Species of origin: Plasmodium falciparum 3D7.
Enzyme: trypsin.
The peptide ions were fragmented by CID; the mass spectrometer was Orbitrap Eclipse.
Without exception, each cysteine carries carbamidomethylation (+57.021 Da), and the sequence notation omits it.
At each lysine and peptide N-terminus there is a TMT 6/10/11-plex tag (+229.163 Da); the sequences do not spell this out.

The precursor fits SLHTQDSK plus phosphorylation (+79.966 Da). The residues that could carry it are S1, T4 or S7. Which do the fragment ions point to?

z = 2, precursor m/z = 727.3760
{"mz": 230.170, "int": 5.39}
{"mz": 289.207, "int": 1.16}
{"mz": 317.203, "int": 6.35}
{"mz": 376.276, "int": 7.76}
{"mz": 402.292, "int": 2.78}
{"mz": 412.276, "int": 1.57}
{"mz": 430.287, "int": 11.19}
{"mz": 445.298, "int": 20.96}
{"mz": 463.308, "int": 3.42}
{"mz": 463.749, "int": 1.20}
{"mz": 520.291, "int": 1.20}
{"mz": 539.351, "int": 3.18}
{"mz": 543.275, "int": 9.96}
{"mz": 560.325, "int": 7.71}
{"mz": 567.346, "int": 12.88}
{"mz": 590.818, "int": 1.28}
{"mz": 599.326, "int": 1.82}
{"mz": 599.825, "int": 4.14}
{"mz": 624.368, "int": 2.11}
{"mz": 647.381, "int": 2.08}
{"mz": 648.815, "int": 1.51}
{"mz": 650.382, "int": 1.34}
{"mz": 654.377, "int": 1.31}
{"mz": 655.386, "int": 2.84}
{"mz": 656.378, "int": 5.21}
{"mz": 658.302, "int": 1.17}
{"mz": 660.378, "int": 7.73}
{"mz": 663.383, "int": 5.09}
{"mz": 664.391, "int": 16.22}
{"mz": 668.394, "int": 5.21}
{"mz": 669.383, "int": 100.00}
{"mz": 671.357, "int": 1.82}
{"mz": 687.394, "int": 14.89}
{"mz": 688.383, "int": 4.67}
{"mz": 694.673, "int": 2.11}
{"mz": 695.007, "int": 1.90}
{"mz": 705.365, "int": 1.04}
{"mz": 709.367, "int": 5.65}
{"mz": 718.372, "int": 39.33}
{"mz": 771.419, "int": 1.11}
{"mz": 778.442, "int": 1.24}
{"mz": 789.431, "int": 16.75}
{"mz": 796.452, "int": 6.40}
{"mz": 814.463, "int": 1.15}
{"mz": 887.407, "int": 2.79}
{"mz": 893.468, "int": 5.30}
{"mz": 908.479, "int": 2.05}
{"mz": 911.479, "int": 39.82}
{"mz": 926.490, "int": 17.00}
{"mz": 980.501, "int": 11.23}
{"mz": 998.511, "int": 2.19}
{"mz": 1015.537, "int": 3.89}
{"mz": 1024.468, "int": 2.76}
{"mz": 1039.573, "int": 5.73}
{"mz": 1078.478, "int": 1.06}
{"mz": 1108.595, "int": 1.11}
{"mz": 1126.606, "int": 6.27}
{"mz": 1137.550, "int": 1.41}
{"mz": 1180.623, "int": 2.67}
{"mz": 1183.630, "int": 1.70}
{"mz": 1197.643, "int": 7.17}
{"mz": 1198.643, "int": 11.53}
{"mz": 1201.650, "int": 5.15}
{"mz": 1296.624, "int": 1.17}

The answer is S7, corresponding to SLHTQDS[Phospho]K. The modification must be on S7, not on T4, to fit y2+ at 543.275, b5+ at 796.452 and b6+ at 911.479. The evidence from b2+ at 430.287, b3+ at 567.346 and b6+ at 911.479 fits S7 and not S1.

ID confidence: confident, 99%
Explained peaks: 376.28 is y1+, 543.28 is y2+, 658.30 is y3+, 887.41 is y5+, 1024.47 is y6+, 1137.55 is y7+, 317.20 is b1+, 430.29 is b2+, 567.35 is b3+, 668.39 is b4+, 796.45 is b5+, 911.48 is b6+, 1078.48 is b7+, 445.30 is y2-H3PO4+, 560.33 is y3-H3PO4+, 688.38 is y4-H3PO4+, 789.43 is y5-H3PO4+, 926.49 is y6-H3PO4+, 463.75 is y6-H3PO4++, 1039.57 is y7-H3PO4+, 520.29 is y7-H3PO4++, 412.28 is b2-H2O+, 650.38 is b4-H2O+, 778.44 is b5-H2O+, 893.47 is b6-H2O+, 980.50 is b7-H3PO4+, 289.21 is a1+, 402.29 is a2+, 539.35 is a3+, 718.37 is prec-H2O++, 230.17 is intact tag